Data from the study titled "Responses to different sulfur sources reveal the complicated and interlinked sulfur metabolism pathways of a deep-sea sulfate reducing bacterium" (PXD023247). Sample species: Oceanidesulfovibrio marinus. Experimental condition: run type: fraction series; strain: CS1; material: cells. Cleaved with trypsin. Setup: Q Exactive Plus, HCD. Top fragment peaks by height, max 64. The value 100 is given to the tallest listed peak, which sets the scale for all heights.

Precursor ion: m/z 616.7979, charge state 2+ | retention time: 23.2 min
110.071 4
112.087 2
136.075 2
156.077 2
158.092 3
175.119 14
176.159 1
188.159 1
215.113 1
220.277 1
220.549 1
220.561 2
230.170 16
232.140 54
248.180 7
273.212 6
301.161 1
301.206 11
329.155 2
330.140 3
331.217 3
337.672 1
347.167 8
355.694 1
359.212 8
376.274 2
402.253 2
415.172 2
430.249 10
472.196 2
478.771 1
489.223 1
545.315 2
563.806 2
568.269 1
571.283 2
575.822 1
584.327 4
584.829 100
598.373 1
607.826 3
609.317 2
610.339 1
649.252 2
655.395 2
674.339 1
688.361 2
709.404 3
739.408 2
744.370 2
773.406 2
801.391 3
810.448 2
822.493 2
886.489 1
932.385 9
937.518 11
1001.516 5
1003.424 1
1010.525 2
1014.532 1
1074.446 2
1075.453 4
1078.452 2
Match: [TMT6plex]-APWC[Carbamidomethyl]GPC[Carbamidomethyl]R (0.75)
Fragment assignments:
112.087,R-NH3 immonium
158.092,y1-NH3
175.119,y1
230.170,intact tag
273.212,a1
301.206,b1
415.172,y3-NH3
472.196,y4-NH3
489.223,y4
649.252,y5
744.370,b4
801.391,b5
932.385,y7